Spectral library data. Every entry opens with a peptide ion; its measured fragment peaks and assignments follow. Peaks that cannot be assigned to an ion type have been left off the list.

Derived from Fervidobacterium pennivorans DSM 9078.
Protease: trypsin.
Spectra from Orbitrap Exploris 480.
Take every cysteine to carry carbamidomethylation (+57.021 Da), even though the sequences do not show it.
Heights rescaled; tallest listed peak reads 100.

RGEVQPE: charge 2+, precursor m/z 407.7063
BEGIN PEAKS
148.060/3 = y1+
227.103/7 = y2-H2O+
245.113/100 = y2+
343.175/18 = b3+
414.248/8 = a4+
442.241/27 = b4+
542.307/49 = a5+
553.273/8 = b5-NH3+
570.301/57 = b5+
END PEAKS
Est. probability: 0.95

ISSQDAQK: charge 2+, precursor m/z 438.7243
BEGIN PEAKS
129.103/11 = y1-H2O+
147.113/7 = y1+
173.129/32 = a2+
201.124/21 = b2+
244.092/10 = int(QD)
257.161/9 = y2-H2O+
258.144/9 = y2-NH3+
275.173/15 = y2+
346.208/15 = y3+
461.237/15 = y4+
589.292/7 = y5+
676.328/38 = y6+
763.357/100 = y7+
END PEAKS
Est. probability: 0.99